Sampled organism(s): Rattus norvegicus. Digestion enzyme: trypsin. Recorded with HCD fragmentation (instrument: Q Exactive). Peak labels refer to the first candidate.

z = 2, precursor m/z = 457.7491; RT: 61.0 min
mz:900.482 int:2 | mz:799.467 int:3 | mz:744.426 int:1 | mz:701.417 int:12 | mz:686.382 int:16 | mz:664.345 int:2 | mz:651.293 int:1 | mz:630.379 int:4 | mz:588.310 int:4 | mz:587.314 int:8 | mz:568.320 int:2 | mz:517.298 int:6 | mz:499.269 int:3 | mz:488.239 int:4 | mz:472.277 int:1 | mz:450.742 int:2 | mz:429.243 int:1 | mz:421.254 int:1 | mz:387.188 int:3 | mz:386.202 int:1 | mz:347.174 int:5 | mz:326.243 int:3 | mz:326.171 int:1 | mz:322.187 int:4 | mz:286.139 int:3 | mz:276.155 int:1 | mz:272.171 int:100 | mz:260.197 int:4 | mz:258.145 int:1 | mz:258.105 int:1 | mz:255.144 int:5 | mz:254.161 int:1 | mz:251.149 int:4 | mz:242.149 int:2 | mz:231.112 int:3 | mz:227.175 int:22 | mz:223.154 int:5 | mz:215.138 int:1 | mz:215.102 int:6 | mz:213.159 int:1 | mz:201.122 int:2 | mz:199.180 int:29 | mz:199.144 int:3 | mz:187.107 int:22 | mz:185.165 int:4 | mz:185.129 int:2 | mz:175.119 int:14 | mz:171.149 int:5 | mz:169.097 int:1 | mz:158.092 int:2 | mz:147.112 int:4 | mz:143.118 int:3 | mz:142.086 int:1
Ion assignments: 147.112 [y1 +K]; 347.174 [y3 +PC]; 664.345 [y6 +AVF]; 251.149 [b2 +HI]; 322.187 [b3 +A]; 421.254 [b4 +V]; 568.320 [b5 +F]; 223.154 [a2]
Match: HIAVFPCK
How sure: 90%
Modifications: none
Theoretical neutral mass: 913.4844 Da
Error: -0.8 ppm
Matched intensity: 8%
Bonds covered: 5 of 7
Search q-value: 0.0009